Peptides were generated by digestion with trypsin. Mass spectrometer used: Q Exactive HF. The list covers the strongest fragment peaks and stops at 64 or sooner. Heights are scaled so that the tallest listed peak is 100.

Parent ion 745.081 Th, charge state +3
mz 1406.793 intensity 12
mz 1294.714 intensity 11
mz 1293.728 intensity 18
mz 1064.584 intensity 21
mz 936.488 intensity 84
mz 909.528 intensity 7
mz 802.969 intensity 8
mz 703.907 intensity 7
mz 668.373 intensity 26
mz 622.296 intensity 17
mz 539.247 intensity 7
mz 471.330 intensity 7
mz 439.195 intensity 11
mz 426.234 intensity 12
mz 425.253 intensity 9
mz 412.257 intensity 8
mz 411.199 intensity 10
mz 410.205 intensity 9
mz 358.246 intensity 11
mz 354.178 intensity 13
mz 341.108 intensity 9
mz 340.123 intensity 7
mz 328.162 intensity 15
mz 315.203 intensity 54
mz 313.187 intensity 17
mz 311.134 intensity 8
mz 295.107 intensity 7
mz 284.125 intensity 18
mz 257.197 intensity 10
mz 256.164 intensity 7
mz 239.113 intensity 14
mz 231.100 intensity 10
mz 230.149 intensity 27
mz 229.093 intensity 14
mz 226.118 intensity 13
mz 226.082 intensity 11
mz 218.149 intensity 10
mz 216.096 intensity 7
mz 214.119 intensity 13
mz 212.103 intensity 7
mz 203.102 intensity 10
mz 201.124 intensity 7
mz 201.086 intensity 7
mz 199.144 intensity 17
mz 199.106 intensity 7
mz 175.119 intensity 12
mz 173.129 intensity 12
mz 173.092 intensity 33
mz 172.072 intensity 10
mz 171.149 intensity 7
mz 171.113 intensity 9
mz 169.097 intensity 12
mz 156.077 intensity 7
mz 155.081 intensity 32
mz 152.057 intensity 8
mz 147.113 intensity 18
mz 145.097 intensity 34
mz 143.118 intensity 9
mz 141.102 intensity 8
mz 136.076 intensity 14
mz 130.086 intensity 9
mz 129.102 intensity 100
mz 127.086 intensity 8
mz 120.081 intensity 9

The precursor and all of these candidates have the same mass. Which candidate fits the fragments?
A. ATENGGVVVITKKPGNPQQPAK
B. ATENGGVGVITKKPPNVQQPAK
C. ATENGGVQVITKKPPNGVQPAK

The answer is ATENGGVVVITKKPGNPQQPAK, option A. A count of matched b and y ions gives 11 for A, 6 for B and 6 for C.

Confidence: 0.99
Interpreted peaks:
y1-H2O	129.102
y1-NH3	130.086
int. PA-CO	141.102
a2	145.097
y1	147.113
b2-H2O	155.081
int. PA	169.097
int. VV-CO	171.149
int. NG	172.072
b2	173.092
int. VV	199.144
y2-NH3	201.124
int. TE-CO	203.102
int. NP	212.103
int. GGV	214.119
y2	218.149
int. PQ	226.118
int. NGG	229.093
int. TK	230.149
int. TE	231.100
int. GVV	256.164
int. KK	257.197
b3-H2O	284.125
int. GGVV	313.187
y3	315.203
int. NGGV	328.162
int. PQQ	354.178
int. TKK	358.246
y4-H2O	425.253
y4-NH3	426.234
int. ITKK	471.330
int. PGNPQQ	622.296
y6	668.373
y13²⁺	703.907
y15²⁺	802.969
y18²⁺	909.528
y9	936.488
y10	1064.584
y12	1293.728